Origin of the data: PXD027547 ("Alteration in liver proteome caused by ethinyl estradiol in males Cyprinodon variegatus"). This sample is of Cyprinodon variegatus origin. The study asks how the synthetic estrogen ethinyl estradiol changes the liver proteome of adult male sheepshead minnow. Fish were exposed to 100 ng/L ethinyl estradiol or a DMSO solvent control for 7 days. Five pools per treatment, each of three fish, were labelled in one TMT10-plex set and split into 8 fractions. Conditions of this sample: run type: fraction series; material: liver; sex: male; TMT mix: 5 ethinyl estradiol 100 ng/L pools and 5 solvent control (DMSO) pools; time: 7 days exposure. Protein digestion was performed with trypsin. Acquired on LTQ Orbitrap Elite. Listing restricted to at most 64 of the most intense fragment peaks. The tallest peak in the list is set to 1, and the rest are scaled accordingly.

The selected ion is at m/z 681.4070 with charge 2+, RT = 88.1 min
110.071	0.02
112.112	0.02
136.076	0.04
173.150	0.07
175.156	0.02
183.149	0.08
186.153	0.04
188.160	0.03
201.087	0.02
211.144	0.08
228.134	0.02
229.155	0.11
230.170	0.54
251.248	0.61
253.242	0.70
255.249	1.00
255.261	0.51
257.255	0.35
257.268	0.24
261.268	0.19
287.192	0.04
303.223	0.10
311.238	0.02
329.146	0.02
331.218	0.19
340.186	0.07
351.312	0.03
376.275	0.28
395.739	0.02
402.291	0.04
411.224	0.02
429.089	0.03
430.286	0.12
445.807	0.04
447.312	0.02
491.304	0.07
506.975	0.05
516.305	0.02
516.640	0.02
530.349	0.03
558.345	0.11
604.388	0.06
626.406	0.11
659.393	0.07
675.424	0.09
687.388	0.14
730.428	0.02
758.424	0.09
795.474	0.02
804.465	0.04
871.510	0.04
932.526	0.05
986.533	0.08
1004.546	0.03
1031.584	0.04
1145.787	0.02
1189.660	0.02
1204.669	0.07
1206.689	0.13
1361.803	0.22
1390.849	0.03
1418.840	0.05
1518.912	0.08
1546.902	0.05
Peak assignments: 376.275 y1, 491.304 y2, 604.388 y3, 675.424 y4, 804.465 y5, 932.526 y6, 1031.584 y7, 516.305 y7++, 331.218 b1, 430.286 b2, 558.345 b3, 687.388 b4, 758.424 b5, 871.510 b6, 986.533 b7, 303.223 a1, 402.291 a2, 530.349 a3, 659.393 a4, 730.428 a5, 1361.803 precursor, 329.146 internal-QEA, 230.170 tag ion
ID: (tmt)-TVQEALDK(tmt)
Confidence: almost certain
Precursor error: +2.0 ppm | Bond coverage: 7 of 7 | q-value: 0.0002 | Order not shown by the fragments: none